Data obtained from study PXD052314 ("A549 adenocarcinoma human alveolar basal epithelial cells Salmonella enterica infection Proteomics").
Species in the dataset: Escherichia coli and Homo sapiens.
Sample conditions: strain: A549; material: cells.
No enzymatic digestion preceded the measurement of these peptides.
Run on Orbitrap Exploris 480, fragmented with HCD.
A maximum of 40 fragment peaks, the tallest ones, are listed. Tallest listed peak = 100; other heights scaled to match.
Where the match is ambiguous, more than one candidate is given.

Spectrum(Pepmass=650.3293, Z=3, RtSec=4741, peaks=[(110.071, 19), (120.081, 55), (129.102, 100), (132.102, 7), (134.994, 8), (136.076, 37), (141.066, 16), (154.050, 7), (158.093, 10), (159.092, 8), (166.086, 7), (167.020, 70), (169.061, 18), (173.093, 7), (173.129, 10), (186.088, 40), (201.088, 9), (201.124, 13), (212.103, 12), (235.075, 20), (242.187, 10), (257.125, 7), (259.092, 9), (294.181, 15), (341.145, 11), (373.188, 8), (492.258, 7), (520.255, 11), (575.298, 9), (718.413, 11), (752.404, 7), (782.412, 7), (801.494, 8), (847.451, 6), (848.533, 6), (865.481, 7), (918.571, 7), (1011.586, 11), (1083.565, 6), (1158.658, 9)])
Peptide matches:
1) ANAEEEFFYEKAILKF [0.99]
Modified residues: none
Chemical formula: C93H133N19O27
Calculated mass: 1947.9618 Da
Precursor error: +2.2 ppm
Intensity explained: 34%
Bond coverage: 8 of 15
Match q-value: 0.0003
From protein: BRCA2 and CDKN1A-interacting protein (BCCIP, Q9P287)
Taxon: Homo sapiens
Assignments: {"120.081": "imm(F)", "136.076": "imm(Y)", "158.093": "a2", "166.086": "y1", "169.061": "b2-NH3", "186.088": "b2", "257.125": "b3", "294.181": "y2", "782.412": "y12^2+", "848.533": "y7", "1011.586": "y8", "1158.658": "y9"}